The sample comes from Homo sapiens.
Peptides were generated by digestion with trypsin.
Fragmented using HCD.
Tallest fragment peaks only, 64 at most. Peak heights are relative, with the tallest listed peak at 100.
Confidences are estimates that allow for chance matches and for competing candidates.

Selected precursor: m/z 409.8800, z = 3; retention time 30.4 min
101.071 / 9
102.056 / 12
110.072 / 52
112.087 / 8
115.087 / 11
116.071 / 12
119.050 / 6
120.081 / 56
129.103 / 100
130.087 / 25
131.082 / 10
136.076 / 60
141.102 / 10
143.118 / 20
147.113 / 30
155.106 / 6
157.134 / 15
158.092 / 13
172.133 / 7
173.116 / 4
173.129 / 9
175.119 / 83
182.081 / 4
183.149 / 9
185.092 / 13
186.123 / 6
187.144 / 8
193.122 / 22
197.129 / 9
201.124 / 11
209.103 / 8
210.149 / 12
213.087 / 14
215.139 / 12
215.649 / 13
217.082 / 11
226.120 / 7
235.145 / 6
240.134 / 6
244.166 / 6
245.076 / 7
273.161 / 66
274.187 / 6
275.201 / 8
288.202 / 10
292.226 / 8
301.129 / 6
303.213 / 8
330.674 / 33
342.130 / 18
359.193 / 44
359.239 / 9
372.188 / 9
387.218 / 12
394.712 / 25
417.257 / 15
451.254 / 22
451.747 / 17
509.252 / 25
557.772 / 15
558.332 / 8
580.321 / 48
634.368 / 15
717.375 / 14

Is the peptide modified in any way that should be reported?
The answer is yes: deamidation on N6.

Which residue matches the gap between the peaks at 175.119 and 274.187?
The gap is 99.068, which matches valine (V), residue mass 99.068.

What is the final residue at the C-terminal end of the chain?
It is arginine (R).

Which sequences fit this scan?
{"IPDEIN(+0.98)DRVR": "90%"}

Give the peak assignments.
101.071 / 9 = ?
102.056 / 12 = Imm-E
110.072 / 52 = ?
112.087 / 8 = Imm-R-NH3
115.087 / 11 = ?
116.071 / 12 = ?
119.050 / 6 = ?
120.081 / 56 = ?
129.103 / 100 = ?
130.087 / 25 = ?
131.082 / 10 = ?
136.076 / 60 = ?
141.102 / 10 = ?
143.118 / 20 = ?
147.113 / 30 = ?
155.106 / 6 = ?
157.134 / 15 = ?
158.092 / 13 = y1-NH3
172.133 / 7 = ?
173.116 / 4 = ?
173.129 / 9 = ?
175.119 / 83 = y1
182.081 / 4 = ?
183.149 / 9 = a2
185.092 / 13 = ?
186.123 / 6 = ?
187.144 / 8 = ?
193.122 / 22 = ?
197.129 / 9 = ?
201.124 / 11 = ?
209.103 / 8 = ?
210.149 / 12 = ?
213.087 / 14 = ?
215.139 / 12 = ?
215.649 / 13 = y3^2
217.082 / 11 = ?
226.120 / 7 = ?
235.145 / 6 = ?
240.134 / 6 = ?
244.166 / 6 = ?
245.076 / 7 = ?
273.161 / 66 = y4^2
274.187 / 6 = y2
275.201 / 8 = ?
288.202 / 10 = ?
292.226 / 8 = ?
301.129 / 6 = ?
303.213 / 8 = ?
330.674 / 33 = y5^2
342.130 / 18 = PDE internal
359.193 / 44 = ?
359.239 / 9 = ?
372.188 / 9 = y9^3
387.218 / 12 = y6^2
394.712 / 25 = ?
417.257 / 15 = ?
451.254 / 22 = ?
451.747 / 17 = ?
509.252 / 25 = y8^2
557.772 / 15 = y9^2
558.332 / 8 = ?
580.321 / 48 = ?
634.368 / 15 = ?
717.375 / 14 = ?